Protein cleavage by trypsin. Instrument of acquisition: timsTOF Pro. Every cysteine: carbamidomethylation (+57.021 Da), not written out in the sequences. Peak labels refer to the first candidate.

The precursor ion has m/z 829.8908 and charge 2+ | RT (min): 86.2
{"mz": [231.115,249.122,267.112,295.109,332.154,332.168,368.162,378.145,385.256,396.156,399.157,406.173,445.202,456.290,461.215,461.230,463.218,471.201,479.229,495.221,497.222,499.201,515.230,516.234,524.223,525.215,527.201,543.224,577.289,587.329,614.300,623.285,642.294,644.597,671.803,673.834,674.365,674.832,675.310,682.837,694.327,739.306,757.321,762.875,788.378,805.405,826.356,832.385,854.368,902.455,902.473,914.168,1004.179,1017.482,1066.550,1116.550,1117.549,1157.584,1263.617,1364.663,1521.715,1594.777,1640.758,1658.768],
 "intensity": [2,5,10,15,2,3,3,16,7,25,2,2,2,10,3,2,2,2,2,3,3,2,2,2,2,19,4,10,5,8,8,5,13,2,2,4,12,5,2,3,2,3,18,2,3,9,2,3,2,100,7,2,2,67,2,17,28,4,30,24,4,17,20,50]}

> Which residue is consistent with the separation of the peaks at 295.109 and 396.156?
Delta = 101.047; match: threonine (T) (residue mass 101.048).

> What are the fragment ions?
y3+ 385.256 | y4+ 456.290 | y5+ 587.329 | y6+ 674.365 | y7+ 805.405 | y8+ 902.455 | y9+ 1017.482 | y10+ 1116.550 | y11+ 1263.617 | y12+ 1364.663 | y12++ 682.837 | b2+ 295.109 | b3+ 396.156 | b4+ 543.224 | b5+ 642.294 | b6+ 757.321 | b7+ 854.368 | y7-NH3+ 788.378 | y12-H2O++ 673.834 | b3-H2O+ 378.145 | b4-CH4SO+ 479.229 | b4-H2O+ 525.215 | b6-H2O+ 739.306 | a2+ 267.112 | a3+ 368.162 | a4+ 515.230 | a5+ 614.300 | precursor+ 1658.768 | FT internal 249.122 | TFVD internal 463.218

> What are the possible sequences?
1. M[Oxidation]FTFVDPMSMAPLR (confident)

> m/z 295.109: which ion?
The ion b2+ gives the peak at m/z 295.109; it corresponds to the first 2 residues (MF), charge 1+.

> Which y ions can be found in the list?
y3, y4, y5, y6, y7, y8, y9, y10, y11 and y12.